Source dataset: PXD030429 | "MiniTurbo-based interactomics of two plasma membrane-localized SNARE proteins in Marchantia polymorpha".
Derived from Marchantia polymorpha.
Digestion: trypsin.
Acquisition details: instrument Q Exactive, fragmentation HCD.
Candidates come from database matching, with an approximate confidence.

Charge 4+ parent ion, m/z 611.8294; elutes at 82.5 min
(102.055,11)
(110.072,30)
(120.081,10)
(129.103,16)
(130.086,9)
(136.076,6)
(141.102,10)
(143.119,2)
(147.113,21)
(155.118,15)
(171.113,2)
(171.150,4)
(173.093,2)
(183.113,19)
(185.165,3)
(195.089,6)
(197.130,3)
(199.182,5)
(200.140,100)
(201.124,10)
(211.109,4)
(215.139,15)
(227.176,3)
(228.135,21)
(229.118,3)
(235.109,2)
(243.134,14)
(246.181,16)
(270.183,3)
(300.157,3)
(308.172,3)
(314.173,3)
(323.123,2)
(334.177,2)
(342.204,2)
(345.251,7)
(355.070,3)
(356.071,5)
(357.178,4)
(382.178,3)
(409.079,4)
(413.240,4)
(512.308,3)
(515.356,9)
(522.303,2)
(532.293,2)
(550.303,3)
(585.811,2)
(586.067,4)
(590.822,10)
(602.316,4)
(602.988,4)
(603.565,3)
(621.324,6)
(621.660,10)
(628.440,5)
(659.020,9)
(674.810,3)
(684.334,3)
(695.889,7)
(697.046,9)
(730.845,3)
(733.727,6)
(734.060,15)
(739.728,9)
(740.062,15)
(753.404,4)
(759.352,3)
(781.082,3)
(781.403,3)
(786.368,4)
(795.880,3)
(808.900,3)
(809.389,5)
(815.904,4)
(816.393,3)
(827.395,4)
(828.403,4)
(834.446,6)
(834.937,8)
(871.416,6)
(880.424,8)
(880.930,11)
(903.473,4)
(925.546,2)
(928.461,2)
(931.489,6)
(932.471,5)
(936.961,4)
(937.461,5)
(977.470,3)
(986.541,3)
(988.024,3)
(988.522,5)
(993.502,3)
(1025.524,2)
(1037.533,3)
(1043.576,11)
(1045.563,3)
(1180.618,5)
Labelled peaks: 147.113 y1, 246.181 y2, 345.251 y3, 515.356 y5, 628.440 y6, 1043.576 y10, 590.822 y11^2, 695.889 y13^2, 834.446 y15^2, 602.316 y16^3, 931.489 y17^2, 621.324 y17^3, 988.024 y18^2, 659.020 y18^3, 739.728 y20^3, 228.135 b2, 357.178 b3, 129.103 y1-18, 130.086 y1-17, 211.109 b2-17, 200.140 a2, 143.119 LG-28 internal, 171.113 LG internal, 195.089 GH internal, 199.182 LL-28 internal, 201.124 DL-28 internal, 215.139 IE-28 internal, 227.176 LL internal, 229.118 DL internal, 243.134 IE internal, 270.183 GIV internal, 308.172 LGH internal, 413.240 ELLG internal, 102.055 E immonium, 110.072 H immonium, 136.076 Y immonium, 621.660 y17^3+i, 740.062 y20^3+i, 988.522 y18^2+i
Top hit: NIELLGHYNPLHGENDLGIVVK
Assignment confidence: firm
Modifications: none
Elemental formula: C110H174N30O33
Error: +1.0 ppm
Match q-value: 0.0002
Protein match: 30S ribosomal protein S16, chloroplastic (AXG93_1175s1120, A0A176VP72)
Precursor neutral mass: 2443.288 Da